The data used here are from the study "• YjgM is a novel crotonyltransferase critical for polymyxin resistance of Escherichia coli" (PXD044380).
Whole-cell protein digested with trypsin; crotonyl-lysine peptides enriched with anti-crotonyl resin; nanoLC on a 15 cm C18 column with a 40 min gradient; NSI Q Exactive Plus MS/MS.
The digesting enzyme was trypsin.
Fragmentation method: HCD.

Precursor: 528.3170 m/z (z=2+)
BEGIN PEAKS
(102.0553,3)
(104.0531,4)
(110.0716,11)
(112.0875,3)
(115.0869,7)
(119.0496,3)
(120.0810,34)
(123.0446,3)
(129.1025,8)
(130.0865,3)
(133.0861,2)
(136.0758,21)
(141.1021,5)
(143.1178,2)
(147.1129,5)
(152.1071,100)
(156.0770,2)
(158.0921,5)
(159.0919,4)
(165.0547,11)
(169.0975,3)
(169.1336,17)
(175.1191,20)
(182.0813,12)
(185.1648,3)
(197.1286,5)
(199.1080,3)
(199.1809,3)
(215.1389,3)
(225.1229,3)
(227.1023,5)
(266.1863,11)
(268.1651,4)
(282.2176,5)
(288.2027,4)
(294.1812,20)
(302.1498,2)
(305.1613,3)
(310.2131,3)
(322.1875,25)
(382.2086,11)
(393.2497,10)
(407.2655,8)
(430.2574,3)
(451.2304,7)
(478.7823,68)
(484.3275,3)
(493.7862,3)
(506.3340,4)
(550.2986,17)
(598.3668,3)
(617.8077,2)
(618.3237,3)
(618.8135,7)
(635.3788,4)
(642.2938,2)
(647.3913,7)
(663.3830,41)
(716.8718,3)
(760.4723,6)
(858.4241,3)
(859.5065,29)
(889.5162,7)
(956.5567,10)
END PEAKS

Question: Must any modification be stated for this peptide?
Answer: Yes. Mods: crotonylation on K3.

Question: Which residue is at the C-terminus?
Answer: Arginine, written R.

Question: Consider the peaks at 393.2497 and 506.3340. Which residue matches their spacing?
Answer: The spacing of 113.0843 matches leucine or isoleucine (L/I), whose residue mass is 113.0841.

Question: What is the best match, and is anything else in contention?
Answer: VPK[Crotonyl]LVEFR [very high]

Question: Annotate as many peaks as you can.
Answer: [(102.06, "imm. E"), (112.09, "imm. R-NH3"), (120.08, "imm. F"), (158.09, "y1-NH3"), (169.13, "a2"), (175.12, "y1"), (197.13, "b2"), (266.19, "PK[Crotonyl]-CO internal"), (282.22, "K[Crotonyl]L-CO internal"), (294.18, "PK[Crotonyl] internal"), (305.16, "y2-NH3"), (310.21, "K[Crotonyl]L internal"), (322.19, "y2"), (393.25, "b3"), (407.27, "PK[Crotonyl]L internal"), (430.26, "y6(2+)"), (451.23, "y3"), (478.78, "y7(2+)"), (506.33, "b4"), (550.30, "y4"), (635.38, "PK[Crotonyl]LVE internal"), (663.38, "y5"), (859.51, "y6"), (956.56, "y7")]

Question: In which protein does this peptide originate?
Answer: Long-chain-fatty-acid--CoA ligase (fadD, Q8XDR6), residues 526 to 533 (shared; other genes: 1).

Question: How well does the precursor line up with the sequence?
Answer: The m/z calculates to 528.3160, so the error is +1.8 ppm.

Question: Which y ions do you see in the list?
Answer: y1, y2, y3, y4, y5, y6 and y7.